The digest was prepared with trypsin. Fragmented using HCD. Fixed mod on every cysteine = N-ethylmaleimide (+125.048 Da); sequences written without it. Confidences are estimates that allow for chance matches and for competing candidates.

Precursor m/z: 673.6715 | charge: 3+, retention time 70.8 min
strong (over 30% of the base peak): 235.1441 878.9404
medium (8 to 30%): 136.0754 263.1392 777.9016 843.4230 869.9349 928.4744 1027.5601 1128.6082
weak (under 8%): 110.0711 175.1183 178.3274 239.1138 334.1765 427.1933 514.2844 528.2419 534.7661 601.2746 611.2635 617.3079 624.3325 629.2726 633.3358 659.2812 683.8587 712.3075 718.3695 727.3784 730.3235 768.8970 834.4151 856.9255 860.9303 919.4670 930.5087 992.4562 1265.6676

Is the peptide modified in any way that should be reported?
No.

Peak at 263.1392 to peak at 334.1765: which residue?
A gap of 71.0373 fits alanine (A), residue mass 71.0371.

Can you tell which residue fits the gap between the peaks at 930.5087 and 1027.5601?
gap=97.0514; residue=proline (P); residue mass=97.0528

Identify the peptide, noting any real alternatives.
YVAMTSTHTPSILCLTR, 99%

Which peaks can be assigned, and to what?
imm. H (110.0711), imm. Y (136.0754), y1 (175.1183), a2 (235.1441), int(TH) (239.1138), b2 (263.1392), b3 (334.1765), int(TSTH) (427.1933), y8^2 (514.2844), y4 (617.3079), y10-H2O^2 (624.3325), y10^2 (633.3358), y11^2 (683.8587), y12-H2O^2 (718.3695), y12^2 (727.3784), y13-H2O^2 (768.8970), y13^2 (777.9016), y14-H2O^2 (834.4151), y14^2 (843.4230), y15-H2O^2 (869.9349), y15^2 (878.9404), y16-H2O^2 (919.4670), y16^2 (928.4744), y7 (930.5087), b9 (992.4562), y8 (1027.5601), y9 (1128.6082), y10 (1265.6676)

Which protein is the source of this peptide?
Transketolase (AAT19DRAFT_15631, A0A2T0A7S1, Rhodotorula toruloides), residues 515 to 531; the same sequence is also encoded elsewhere (other genes: 3).

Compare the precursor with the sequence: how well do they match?
The expected m/z is 673.6728, making the error -1.9 ppm.